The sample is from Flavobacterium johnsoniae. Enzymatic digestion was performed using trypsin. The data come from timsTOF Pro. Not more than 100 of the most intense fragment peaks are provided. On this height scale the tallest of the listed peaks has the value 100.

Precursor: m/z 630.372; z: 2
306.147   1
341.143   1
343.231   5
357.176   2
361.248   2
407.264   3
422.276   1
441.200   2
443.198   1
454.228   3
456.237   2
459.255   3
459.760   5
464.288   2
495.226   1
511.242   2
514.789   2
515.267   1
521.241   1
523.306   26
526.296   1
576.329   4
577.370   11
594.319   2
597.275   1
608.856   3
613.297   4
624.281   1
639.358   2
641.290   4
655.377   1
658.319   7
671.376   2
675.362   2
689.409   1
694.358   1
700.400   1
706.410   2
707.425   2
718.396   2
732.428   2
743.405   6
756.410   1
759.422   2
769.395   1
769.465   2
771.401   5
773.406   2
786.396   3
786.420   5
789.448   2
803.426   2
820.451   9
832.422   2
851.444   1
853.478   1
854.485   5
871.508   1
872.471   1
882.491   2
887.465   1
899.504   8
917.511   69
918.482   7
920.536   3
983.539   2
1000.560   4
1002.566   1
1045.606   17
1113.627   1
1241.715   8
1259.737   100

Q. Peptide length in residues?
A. Its length is 11 residues.

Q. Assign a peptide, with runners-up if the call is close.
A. TLKPNEIGFLK
Reliability: 0.99

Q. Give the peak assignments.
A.
  1259.737 precursor
  917.511 y8
  523.306 y9++
  1045.606 y9
  577.370 y5
  820.451 y7
  899.504 y8-H2O
  658.319 int PNEIGF
  343.231 b3
  1000.560 b9
  407.264 y3
  459.255 y8++
  454.228 int PNEI
  514.789 y9-NH3++
  464.288 y4
  706.410 y6
  357.176 int NEI
  803.426 y7-NH3
  983.539 b9-NH3
  422.276 b4-H2O
  341.143 int PNE
  853.478 b8
  1113.627 b10

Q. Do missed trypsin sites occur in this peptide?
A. No.